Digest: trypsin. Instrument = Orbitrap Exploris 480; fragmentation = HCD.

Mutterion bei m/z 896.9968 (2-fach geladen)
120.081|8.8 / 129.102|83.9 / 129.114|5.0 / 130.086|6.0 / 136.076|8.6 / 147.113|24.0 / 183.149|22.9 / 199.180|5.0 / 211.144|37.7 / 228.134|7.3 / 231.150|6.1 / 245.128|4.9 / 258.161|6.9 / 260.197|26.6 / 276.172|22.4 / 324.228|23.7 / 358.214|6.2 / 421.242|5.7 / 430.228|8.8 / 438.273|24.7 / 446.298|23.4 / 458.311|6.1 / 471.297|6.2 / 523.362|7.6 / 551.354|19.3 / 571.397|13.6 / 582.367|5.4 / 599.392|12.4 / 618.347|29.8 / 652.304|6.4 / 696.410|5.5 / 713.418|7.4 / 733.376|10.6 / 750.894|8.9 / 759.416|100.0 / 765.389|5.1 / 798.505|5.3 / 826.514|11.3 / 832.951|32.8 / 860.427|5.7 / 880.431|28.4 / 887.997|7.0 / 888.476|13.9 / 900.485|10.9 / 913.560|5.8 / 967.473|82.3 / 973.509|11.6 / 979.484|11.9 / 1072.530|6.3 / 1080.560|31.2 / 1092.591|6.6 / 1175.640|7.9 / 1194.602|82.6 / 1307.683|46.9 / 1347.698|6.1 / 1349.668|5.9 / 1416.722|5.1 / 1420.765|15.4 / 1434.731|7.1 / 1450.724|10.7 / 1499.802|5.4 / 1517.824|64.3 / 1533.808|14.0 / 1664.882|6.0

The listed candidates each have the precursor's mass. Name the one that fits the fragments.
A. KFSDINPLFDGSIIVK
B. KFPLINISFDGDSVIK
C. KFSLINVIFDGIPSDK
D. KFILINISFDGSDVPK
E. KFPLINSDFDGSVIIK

(B)

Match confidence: high
Peak assignments:
y14^2 759.416
y1-18 129.102
y11 1194.602
y9 967.473
y14 1517.824
y12 1307.683
PL internal 211.144
y15^2 832.951
y10 1080.560
y6 618.347
y8 880.431
y2 260.197
PLIN internal 438.273
y1 147.113
PLI internal 324.228
y4 446.298
PL-28 internal 183.149
b2 276.172
PLINI internal 551.354
y13 1420.765
b14 1533.808
precursor-17^2 888.476
a5 571.397
b5 599.392
b7 826.514
y7 733.376
y14-17^2 750.894
Imm-F 120.081
b10 1175.640
IN internal 228.134
b13 1434.731
precursor-18^2 887.997
b2-18 258.161
FPLI internal 471.297
FPL internal 358.214
b12 1347.698
y15 1664.882
y1-17 130.086
b8 913.560
b6-17 696.410
b5-17 582.367
y14-18 1499.802
b13-18 1416.722
FP internal 245.128